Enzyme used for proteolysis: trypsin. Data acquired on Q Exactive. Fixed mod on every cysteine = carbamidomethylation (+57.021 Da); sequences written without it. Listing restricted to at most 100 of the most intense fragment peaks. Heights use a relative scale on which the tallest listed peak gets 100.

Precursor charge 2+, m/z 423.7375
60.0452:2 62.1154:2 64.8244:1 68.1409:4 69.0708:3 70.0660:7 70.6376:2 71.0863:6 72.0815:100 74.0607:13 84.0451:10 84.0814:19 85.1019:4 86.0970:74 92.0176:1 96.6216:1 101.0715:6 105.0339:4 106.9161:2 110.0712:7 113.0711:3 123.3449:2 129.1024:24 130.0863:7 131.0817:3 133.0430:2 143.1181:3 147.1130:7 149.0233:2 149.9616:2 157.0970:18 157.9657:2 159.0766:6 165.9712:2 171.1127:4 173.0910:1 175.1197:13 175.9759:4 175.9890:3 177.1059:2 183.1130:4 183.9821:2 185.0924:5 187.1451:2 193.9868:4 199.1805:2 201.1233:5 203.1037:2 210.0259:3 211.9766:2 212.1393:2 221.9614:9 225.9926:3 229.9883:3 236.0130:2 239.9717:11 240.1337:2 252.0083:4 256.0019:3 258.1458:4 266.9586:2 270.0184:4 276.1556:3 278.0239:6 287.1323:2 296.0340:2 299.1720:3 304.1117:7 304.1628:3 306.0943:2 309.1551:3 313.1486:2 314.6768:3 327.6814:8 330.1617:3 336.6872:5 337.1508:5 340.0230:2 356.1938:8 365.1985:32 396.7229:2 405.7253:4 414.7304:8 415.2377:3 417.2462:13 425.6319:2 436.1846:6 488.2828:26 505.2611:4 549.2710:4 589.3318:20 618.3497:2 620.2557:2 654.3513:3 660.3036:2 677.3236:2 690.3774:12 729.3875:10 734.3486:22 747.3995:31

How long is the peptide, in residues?
The peptide is 8 residues long.

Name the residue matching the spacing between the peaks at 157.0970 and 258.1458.
The gap comes to 101.0488. The residue that fits is threonine (T), residue mass 101.0477.

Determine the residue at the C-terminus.
Arginine, R.

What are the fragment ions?
175.1197 is y1 +R, 304.1628 is y2 +E, 417.2462 is y3 +I, 488.2828 is y4 +A, 589.3318 is y5 +T, 690.3774 is y6 +T, 747.3995 is y7 +G, 157.0970 is b2 +VG, 258.1458 is b3 +T, 287.1323 is y2-NH3, 336.6872 is y6-H2O(2+), 729.3875 is y7-H2O, 365.1985 is y7-H2O(2+), 240.1337 is b3-H2O, 654.3513 is b7-H2O, 129.1024 is a2, 414.7304 is prec-H2O(2+), 131.0817 is internal-GT-CO, 159.0766 is internal-GT, 173.0910 is internal-TA, 185.0924 is internal-TT-H2O, 203.1037 is internal-TT, 72.0815 is immonium V, 74.0607 is immonium T, 84.0451 is immonium E-H2O, 86.0970 is immonium L/I

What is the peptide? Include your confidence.
VGTTAIER
Confidence in the match: 99%